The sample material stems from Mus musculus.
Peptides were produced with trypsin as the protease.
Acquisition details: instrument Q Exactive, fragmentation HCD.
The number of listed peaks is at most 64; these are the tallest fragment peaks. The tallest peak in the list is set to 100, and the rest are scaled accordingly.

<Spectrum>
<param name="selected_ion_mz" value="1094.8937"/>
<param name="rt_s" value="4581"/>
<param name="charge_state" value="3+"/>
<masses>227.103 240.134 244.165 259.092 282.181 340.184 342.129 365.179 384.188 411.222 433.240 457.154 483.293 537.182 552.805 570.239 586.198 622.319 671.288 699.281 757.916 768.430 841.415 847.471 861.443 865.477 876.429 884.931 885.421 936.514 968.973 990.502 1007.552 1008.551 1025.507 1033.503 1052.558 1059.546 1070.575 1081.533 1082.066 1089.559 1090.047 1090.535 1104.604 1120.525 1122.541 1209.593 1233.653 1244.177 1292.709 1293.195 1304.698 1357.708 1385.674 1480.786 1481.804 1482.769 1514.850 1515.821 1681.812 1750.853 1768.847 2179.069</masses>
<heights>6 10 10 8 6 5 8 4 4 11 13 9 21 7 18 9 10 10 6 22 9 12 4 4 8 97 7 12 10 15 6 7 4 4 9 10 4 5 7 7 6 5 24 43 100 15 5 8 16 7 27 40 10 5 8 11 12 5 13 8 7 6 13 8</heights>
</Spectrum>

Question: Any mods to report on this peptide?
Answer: No, there is none to report.

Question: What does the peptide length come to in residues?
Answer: Length: 34 residues.

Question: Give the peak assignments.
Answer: 227.103 internal PE, 240.134 internal APA, 244.165 y2, 282.181 internal PLA, 340.184 b3, 342.129 internal PED, 384.188 internal PAGAS, 411.222 internal PLAE, 433.240 y9++, 457.154 internal PEDD, 483.293 y5, 552.805 y12++, 570.239 b5, 586.198 internal PEDDE, 671.288 a6, 699.281 b6, 757.916 y16++, 768.430 y8, 841.415 b17++, 847.471 y9-H2O, 865.477 y9, 876.429 b18-NH3++, 884.931 b18++, 936.514 y10, 1007.552 y11, 1008.551 y11 isotope, 1025.507 b21++, 1081.533 b22-NH3++, 1082.066 y24++, 1090.047 b22++, 1104.604 y12, 1120.525 b10, 1209.593 b25++, 1233.653 y13, 1244.177 y27++, 1292.709 y28++, 1304.698 y14, 1385.674 b13, 1514.850 y16, 1681.812 b17, 1750.853 b18-H2O, 1768.847 b18, 2179.069 b22

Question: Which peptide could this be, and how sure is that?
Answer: LPEDDEPPARPPAPAGASPLAEPAAPPSTPAAPK
Reliability: confident, 99%